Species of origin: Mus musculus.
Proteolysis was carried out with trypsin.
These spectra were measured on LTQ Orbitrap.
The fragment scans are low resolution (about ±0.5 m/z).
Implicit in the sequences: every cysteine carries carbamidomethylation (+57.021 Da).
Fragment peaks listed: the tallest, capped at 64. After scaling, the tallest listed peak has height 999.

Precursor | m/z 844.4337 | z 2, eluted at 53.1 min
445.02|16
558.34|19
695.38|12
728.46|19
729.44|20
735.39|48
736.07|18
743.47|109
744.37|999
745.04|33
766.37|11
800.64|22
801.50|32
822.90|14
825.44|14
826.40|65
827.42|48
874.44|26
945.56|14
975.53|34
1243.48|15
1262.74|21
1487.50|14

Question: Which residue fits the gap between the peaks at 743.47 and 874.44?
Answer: The observed gap, 130.97, agrees with the residue mass of methionine (M), 131.04.

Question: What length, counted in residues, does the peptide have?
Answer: Length: 15 residues.

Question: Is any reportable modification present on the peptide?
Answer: Yes. The peptide carries the following: a heavy SILAC label on K15.

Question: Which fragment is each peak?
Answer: y4 at 558.34 | y6 at 743.47 | y7 at 874.44 | y8 at 975.53 | y11 at 1262.74 | y13++ at 744.37 | b9 at 945.56 | y13-H2O++ at 735.39 | b7-H2O at 695.38

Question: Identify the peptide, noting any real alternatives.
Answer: TVPQSSLTMGQLYEK[Label:13C(6)]
Estimated confidence: near certain

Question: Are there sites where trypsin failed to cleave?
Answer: No missed sites.

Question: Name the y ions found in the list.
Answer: y4, y6, y7, y8, y11 and y13.